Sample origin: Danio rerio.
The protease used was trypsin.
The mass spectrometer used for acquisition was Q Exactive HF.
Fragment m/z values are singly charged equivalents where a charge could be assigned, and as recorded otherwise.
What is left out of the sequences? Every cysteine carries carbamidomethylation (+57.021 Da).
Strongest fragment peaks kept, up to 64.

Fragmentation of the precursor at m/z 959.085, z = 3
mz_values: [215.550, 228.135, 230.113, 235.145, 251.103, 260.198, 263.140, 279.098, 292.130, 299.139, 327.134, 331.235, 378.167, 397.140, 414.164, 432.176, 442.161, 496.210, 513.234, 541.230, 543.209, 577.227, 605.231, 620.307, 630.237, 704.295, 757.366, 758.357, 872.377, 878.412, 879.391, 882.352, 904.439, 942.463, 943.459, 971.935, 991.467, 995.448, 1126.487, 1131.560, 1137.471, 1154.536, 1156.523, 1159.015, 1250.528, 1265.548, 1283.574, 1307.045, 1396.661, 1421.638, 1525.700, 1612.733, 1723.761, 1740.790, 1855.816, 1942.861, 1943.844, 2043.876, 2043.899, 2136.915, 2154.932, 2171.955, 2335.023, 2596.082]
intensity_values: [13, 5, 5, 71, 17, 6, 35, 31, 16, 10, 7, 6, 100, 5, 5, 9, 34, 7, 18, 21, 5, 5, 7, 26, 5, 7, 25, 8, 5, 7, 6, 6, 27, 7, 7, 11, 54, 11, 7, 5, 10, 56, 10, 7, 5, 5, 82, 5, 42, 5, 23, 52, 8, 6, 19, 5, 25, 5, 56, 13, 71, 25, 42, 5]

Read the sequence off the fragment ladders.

A neutral mass of 2874.233 Da follows from the precursor at m/z 959.085 with charge 3+.

y series, C-terminal end first, starting from the mass of water plus a proton (19.018):
y2 260.198: +241.180 = a gap, perhaps K + L/I
y3 331.235: +71.037 = A
y5 620.307: +289.072 = a gap, perhaps C(+57.02) + E
y6 757.366: +137.059 = H
y7 904.439: +147.073 = F
y8 991.467: +87.028 = S
y9 1154.536: +163.069 = Y
y10 1283.574: +129.038 = E
y11 1396.661: +113.087 = L/I
y12 1525.700: +129.039 = E
y13 1612.733: +87.033 = S
y14 1740.790: +128.057 = Q
y15 1855.816: +115.026 = D
y16 1942.861: +87.045 = S
y17 2043.899: +101.038 = T
y18 2171.955: +128.056 = Q
y19 2335.023: +163.068 = Y
Last y ion to whole peptide (MH+): 540.22 = unidentified residues

With a proton (1.007) as the starting point, the b ladder from the N-terminus reads:
b2 263.140: +262.133 = a gap, perhaps V + Y
b3 378.167: +115.027 = D
b4 541.230: +163.063 = Y
b5 704.295: +163.065 = Y

Result: [262.133 Da]DYYQTSDQSELEYSFH[289.072 Da]A[241.180 Da], incomplete where a mass is shown. L = Leu or Ile.

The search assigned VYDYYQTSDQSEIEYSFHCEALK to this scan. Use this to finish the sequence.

- VY: calculated 262.132, observed 262.133
- C(cam)E: calculated 289.073, observed 289.072
- LK: calculated 241.179, observed 241.180
Total: 2874.233 Da calculated, 2874.233 Da from the precursor.

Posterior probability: 99%
Peak assignments:
QT internal 230.113
a2 235.145
YS internal 251.103
y2 260.198
b2 263.140
YD internal 279.098
YQ internal 292.130
YY-CO internal 299.139
YY internal 327.134
y3 331.235
b3 378.167
QTSD internal 432.176
YDY internal 442.161
a4 513.234
b4 541.230
y5 620.307
b5 704.295
y6 757.366
y7 904.439
y16^2 971.935
y8 991.467
y9 1154.536
y19-H2O^2 1159.015
y10 1283.574
y11 1396.661
y12 1525.700
y13 1612.733
y14-NH3 1723.761
y14 1740.790
y15 1855.816
y16 1942.861
y17 2043.899
y18-NH3 2154.932
y18 2171.955
y19 2335.023
y21-NH3 2596.082